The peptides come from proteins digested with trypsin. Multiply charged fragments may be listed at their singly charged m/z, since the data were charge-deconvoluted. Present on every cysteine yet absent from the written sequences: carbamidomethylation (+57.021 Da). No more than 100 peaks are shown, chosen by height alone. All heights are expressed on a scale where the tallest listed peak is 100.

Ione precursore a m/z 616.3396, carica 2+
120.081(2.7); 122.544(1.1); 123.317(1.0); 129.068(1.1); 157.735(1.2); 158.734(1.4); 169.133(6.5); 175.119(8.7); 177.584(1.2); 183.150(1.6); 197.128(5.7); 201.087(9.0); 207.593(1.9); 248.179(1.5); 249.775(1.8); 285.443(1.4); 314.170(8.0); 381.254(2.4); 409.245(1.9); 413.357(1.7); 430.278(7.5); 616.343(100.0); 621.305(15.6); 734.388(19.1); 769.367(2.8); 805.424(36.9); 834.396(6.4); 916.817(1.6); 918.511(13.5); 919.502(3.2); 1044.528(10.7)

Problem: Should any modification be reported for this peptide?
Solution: No, none to report.

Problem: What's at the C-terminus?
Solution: R, arginine.

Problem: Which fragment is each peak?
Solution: 175.119 (y1), 621.305 (y5), 734.388 (y6), 805.424 (y7), 918.511 (y8), 201.087 (b2), 314.170 (b3), 409.245 (b4-H2O), 616.343 (parent 2+)

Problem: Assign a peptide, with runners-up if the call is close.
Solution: EALLALSMLDR
Match confidence: high, 99%
Other possibilities: none found

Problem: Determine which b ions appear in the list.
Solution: b2 and b3.